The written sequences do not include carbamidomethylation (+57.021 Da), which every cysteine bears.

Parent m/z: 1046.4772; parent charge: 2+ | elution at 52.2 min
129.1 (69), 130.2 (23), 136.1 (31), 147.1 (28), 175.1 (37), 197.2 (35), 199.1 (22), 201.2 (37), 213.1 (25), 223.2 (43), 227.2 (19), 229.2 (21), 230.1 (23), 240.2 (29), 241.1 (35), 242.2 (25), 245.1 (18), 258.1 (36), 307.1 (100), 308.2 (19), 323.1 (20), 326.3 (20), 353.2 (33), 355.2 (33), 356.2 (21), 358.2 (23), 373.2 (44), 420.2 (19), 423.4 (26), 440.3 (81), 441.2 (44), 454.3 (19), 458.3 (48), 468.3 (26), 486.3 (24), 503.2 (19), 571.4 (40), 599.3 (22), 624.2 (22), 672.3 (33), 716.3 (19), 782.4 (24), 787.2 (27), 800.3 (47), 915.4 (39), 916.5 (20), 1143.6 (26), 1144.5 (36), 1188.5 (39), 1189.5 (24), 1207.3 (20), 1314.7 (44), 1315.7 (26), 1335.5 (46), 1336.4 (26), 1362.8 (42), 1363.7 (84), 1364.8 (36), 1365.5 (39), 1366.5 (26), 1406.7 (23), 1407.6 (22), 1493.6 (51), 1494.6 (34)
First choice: KEDLISAFGTDDQTEICK with a sodium ion in place of a proton (+21.982 Da); the site is not settled
Estimated confidence: 90%
Measured neutral mass: 2090.940 Da
Explained peaks: 129.1 -> y(1)-H2O, 147.1 -> y(1), 230.1 -> a(2), 240.2 -> b(2)-H2O, 241.1 -> b(2)-NH3, 258.1 -> b(2), 307.1 -> y(2), 355.2 -> b(3)-H2O, 373.2 -> b(3), 420.2 -> y(3), 458.3 -> a(4), 468.3 -> b(4)-H2O, 486.3 -> b(4), 571.4 -> y(4) or a(5), 599.3 -> b(5), 672.3 -> y(5), 782.4 -> y(6)-H2O, 800.3 -> y(6), 915.4 -> y(7), 916.5 -> y(7) M+1, 1188.5 -> y(10), 1189.5 -> y(10) M+1, 1335.5 -> y(11), 1336.4 -> y(11) M+1, 1406.7 -> y(12), 1407.6 -> y(12) M+1, 1493.6 -> y(13), 1494.6 -> y(13) M+1

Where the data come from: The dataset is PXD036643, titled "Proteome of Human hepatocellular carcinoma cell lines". The sample was obtained from Homo sapiens. Proteomic profiling of nine commonly used hepatocellular carcinoma cell lines, with each cell line's digest fractionated by high-pH reversed-phase chromatography into six fractions and analysed by data-dependent LC-MS/MS. The aim is a proteome overview of the cell lines and a spectral library for DIA quantification. The runs here are the six fractions of one replicate of the HCCLM3 cell line. Protease used: trypsin. Setup: Q Exactive HF, HCD. Fragment m/z values are accurate only to about 0.5.